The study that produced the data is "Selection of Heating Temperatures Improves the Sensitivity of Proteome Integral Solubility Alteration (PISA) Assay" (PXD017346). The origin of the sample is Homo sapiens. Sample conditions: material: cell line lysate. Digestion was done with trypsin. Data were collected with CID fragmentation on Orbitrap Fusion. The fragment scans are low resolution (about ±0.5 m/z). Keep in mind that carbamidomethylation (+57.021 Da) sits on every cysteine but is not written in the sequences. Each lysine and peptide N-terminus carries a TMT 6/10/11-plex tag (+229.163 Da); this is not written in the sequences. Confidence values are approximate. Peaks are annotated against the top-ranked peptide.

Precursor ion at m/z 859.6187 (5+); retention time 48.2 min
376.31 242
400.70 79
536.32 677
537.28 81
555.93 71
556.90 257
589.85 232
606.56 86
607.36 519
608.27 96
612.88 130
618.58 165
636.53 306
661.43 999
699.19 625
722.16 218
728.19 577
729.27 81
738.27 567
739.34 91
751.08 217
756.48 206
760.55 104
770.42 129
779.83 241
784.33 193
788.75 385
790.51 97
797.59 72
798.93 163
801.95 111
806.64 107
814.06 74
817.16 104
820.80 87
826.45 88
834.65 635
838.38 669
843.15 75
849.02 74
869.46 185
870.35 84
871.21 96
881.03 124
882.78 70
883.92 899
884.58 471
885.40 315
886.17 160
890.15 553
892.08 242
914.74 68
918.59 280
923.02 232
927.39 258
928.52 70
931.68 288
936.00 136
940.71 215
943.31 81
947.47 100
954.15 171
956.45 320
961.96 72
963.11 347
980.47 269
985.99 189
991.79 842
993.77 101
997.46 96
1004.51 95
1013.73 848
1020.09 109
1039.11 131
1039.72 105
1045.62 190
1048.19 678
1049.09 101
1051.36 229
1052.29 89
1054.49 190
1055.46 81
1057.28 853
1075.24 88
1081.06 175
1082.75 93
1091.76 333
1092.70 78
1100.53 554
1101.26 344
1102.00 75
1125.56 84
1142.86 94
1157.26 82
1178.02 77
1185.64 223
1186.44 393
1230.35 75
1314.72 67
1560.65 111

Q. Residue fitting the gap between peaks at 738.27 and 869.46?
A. Subtraction gives 131.19, which matches the residue mass of methionine (M) (131.04).

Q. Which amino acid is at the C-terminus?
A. K, lysine.

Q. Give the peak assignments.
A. 376.31 y1+, 536.32 y2+, 607.36 y3+, 738.27 y4+, 869.46 y5+, 997.46 y6+, 1054.49 y7+, 1125.56 y8+, 770.42 y12++, 892.08 y15++, 956.45 y16++, 1013.73 y17++, 1057.28 y18++, 1100.53 y19++, 1157.26 y20++, 1185.64 y21++, 400.70 b6++, 798.93 b13++, 883.92 b15++, 927.39 b16++, 963.11 b17++, 991.79 b18++, 1048.19 b19++, 1091.76 b20++, 980.47 y6-NH3+, 1039.11 b19-H2O++, 1082.75 b20-H2O++, 834.65 b14++ or y14++, 537.28 y2+ isotope, 608.27 y3+ isotope, 739.34 y4+ isotope, 870.35 y5+ isotope, 1055.46 y7+ isotope

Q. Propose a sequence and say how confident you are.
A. DAEALAAAQQHFNAVSAGLSSNEDGAEATLAGQMMACK [confident]

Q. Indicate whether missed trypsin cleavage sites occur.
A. No, none.

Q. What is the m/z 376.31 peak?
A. The ion observed at m/z 376.31 is y1+. It represents the last residue (K), charge 1+.